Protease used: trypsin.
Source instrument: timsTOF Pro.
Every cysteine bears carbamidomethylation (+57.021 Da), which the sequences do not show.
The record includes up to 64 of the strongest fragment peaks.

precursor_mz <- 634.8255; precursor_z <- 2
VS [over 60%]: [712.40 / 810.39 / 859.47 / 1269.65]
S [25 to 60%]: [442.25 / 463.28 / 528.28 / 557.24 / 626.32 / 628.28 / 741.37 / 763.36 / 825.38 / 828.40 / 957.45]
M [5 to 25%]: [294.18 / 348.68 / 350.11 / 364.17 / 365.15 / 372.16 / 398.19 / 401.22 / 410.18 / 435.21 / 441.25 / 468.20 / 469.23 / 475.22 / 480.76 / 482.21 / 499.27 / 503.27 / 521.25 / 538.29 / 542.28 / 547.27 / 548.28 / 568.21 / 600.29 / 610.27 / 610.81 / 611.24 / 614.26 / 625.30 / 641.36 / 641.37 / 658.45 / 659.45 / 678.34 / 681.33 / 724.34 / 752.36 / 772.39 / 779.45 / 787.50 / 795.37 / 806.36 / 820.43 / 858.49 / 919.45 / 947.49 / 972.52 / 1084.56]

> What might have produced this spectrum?
ANSHFALSFFK
Reliability: 99%

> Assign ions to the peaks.
y2 294.18
y3 441.25
y4 528.28
y5 641.36
y6 712.40
y7 859.47
y9 2+ 542.28
b4 410.18
b5 557.24
b6 628.28
b7 741.37
b8 828.40
b6-H2O 610.27
b7-NH3 724.34
b8-H2O 810.39
b9-H2O 957.45
p-NH3 2+ 626.32
int(SHF) 372.16

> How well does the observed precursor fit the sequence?
Taking 634.8248 as the calculated m/z, the error equals +1.2 ppm.

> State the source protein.
Antithrombin-III (LOC113040139, A0A6P6J8N2, Carassius auratus), residues 70 to 80 (shared; other genes: 6).

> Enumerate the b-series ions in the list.
b4, b5, b6, b7 and b8.